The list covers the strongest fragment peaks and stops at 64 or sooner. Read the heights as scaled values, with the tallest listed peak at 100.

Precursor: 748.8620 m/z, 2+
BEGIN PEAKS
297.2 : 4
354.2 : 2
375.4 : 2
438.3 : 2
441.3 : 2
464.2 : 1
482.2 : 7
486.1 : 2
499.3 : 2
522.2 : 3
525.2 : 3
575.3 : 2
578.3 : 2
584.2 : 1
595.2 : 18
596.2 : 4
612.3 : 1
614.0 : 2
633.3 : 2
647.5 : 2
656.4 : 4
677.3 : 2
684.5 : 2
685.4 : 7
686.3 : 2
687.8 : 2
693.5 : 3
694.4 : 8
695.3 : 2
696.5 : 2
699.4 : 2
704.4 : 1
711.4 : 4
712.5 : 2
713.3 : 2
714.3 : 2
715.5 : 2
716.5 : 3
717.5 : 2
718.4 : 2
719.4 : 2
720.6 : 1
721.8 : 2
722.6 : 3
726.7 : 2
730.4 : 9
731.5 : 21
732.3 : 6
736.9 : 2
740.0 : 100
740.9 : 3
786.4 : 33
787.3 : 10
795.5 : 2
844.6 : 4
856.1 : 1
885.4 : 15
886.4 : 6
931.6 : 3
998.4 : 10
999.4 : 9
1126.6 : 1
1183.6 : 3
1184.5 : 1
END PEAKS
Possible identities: {"QGQGQLVTC(+57.02)SGAYK": "near certain, 99%"}
Mods: carbamidomethylation on C9
Mass error: +0.3 ppm
Matched intensity: 68%
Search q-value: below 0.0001
What each peak is: 525.2 y5, 685.4 y6, 786.4 y7, 885.4 y8, 998.4 y9, 1183.6 y11, 656.4 y12²⁺, 711.4 b7, 297.2 b3-NH3, 354.2 b4-NH3, 482.2 b5-NH3, 595.2 b6-NH3, 693.5 b7-H2O, 694.4 b7-NH3, 740.0 precursor-H2O²⁺, 596.2 b6-NH3+i, 686.3 y6+i, 695.3 b7-NH3+i, 712.5 b7+i, 787.3 y7+i, 886.4 y8+i, 1184.5 y11+i

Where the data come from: Sampled organism(s): Magallana gigas. Sample conditions: material: gill mitochondria; extract: phosphoprotein-enriched mitochondrial proteins. Proteolysis: trypsin. The fragment scans are low resolution (about ±0.5 m/z).